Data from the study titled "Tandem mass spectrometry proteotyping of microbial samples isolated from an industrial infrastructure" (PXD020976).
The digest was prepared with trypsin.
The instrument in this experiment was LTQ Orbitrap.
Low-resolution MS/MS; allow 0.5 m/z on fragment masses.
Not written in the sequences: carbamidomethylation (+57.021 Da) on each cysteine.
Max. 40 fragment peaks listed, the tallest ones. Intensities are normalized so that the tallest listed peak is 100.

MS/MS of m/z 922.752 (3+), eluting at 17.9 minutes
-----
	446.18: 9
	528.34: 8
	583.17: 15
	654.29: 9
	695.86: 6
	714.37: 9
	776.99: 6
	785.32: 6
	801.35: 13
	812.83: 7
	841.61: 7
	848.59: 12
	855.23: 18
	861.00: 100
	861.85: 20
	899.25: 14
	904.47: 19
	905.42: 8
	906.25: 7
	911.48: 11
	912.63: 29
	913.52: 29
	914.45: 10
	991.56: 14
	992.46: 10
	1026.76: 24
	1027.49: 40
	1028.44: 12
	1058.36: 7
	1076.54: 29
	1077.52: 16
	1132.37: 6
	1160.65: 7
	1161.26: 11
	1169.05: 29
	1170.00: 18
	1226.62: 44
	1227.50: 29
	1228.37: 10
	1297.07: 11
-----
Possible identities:
- SVKDGQVANADEYAEMQEFAHAAER (confidence 0.99)
Modified residues: none; Matched intensity: 50%; Backbone bonds with an ion: 13 of 24; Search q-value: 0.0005; Residues whose order the peaks leave open: S1-V2, G5-Q6, N9-D11, Y13-M16, Q17-E18, A22-R25
Peak annotations:
-----
	446.18: 9 <y4>
	528.34: 8 <n/a>
	583.17: 15 <y5>
	654.29: 9 <y6>
	695.86: 6 <n/a>
	714.37: 9 <b7>
	776.99: 6 <y13^2+>
	785.32: 6 <b8>
	801.35: 13 <y7>
	812.83: 7 <n/a>
	841.61: 7 <y14^2+>
	848.59: 12 <n/a>
	855.23: 18 <n/a>
	861.00: 100 <y23^3+>
	861.85: 20 <n/a>
	899.25: 14 <b9 or y15^2+>
	904.47: 19 <n/a>
	905.42: 8 <n/a>
	906.25: 7 <n/a>
	911.48: 11 <n/a>
	912.63: 29 <n/a>
	913.52: 29 <n/a>
	914.45: 10 <n/a>
	991.56: 14 <y17^2+>
	992.46: 10 <n/a>
	1026.76: 24 <y18^2+>
	1027.49: 40 <n/a>
	1028.44: 12 <n/a>
	1058.36: 7 <y9>
	1076.54: 29 <y19^2+>
	1077.52: 16 <n/a>
	1132.37: 6 <n/a>
	1160.65: 7 <n/a>
	1161.26: 11 <b21^2+>
	1169.05: 29 <y21^2+>
	1170.00: 18 <n/a>
	1226.62: 44 <y22^2+>
	1227.50: 29 <n/a>
	1228.37: 10 <n/a>
	1297.07: 11 <n/a>
-----